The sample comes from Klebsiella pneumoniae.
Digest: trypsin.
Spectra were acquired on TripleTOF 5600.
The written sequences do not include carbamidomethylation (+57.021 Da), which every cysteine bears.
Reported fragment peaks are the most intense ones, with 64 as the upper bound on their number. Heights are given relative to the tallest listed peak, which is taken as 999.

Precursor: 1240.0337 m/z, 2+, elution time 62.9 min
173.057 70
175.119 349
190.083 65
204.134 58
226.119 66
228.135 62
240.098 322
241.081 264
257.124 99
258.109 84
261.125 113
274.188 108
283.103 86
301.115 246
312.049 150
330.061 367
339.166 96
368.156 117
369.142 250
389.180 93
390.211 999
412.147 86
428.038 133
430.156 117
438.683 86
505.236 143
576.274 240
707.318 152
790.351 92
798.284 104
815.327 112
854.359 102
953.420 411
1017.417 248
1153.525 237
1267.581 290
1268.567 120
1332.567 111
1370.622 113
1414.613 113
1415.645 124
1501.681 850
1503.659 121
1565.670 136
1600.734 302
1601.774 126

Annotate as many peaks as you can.
175.119: y1 +R, 390.211: y4 +SGA, 505.236: y5 +D, 576.274: y6 +A, 707.318: y7 +M, 854.359: y8 +M[Oxidation], 1017.417: y9 +Y, 1565.670: y14, 173.057: b2 +DG, 301.115: b3 +Q, 430.156: b4 +E, 815.327: b7 +EQQ, 790.351: y8-CH4SO, 953.420: y9-CH4SO, 1267.581: y12-CH4SO, 1501.681: y14-CH4SO, 283.103: b3-H2O, 412.147: b4-H2O, 798.284: b7-NH3

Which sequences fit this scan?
{"DGQEEQQVSFNSIYM[Oxidation]MADSGAR": 0.98}

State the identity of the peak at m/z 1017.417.
The ion y9 gives the peak at m/z 1017.417; it corresponds to the last 9 residues (YMMADSGAR), charge 1+.

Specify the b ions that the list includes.
b2, b3, b4 and b7.

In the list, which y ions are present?
y1, y4, y5, y6, y7, y8, y9 and y14.

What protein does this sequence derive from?
DNA-directed RNA polymerase subunit beta' (rpoC, A6TGP1), residues 710 to 731.